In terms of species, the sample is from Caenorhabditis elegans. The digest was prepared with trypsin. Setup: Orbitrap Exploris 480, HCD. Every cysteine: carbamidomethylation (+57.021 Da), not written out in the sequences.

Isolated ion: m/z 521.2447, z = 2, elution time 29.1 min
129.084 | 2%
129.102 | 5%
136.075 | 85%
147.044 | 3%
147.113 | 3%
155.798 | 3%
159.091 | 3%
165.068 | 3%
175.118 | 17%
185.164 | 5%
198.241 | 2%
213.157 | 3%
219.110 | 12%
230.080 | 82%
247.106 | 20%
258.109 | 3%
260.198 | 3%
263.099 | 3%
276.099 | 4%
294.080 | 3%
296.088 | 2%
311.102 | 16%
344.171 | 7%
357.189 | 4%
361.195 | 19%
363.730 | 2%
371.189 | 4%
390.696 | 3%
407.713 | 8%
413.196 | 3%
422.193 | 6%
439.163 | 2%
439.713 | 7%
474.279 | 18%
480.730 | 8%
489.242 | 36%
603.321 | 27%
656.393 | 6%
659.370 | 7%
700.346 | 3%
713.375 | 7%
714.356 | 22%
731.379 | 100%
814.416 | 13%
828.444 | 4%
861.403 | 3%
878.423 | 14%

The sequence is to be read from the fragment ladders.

At charge 2+, a precursor m/z of 521.2447 gives a neutral mass of 1040.475 Da.

In the y series, reading runs from the C-terminus and begins at water plus a proton (19.018):
y1 175.118: +156.100 = R
y2 361.195: +186.077 = W
y3 474.279: +113.084 = L/I
y4 603.321: +129.042 = E
y5 731.379: +128.058 = Q
y6 878.423: +147.044 = M(+15.99)
From the last y ion up to MH+: 163.06 = Y

b-ion series, N-terminus onward, starting at 1.007 (a proton):
b2 311.102: +310.095 = a gap that could be M(+15.99) + Y
b3 439.163: +128.061 = Q

Peptide match YM[Oxidation]QEIWR; calc. mass 1040.475 Da. The mass differences alone cannot distinguish L from I.

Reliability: 99%
Matched peaks: 175.118 -> y1; 361.195 -> y2; 474.279 -> y3; 603.321 -> y4; 731.379 -> y5; 878.423 -> y6; 439.713 -> y6++; 311.102 -> b2; 439.163 -> b3; 344.171 -> y2-NH3; 713.375 -> y5-H2O; 714.356 -> y5-NH3; 357.189 -> y5-H2O++; 814.416 -> y6-CH4SO; 407.713 -> y6-CH4SO++; 247.106 -> b2-CH4SO; 489.242 -> precursor-CH4SO++; 258.109 -> int. QE; 276.099 -> int. M[Oxidation]Q; 371.189 -> int. QEI; 136.075 -> immonium Y; 159.091 -> immonium W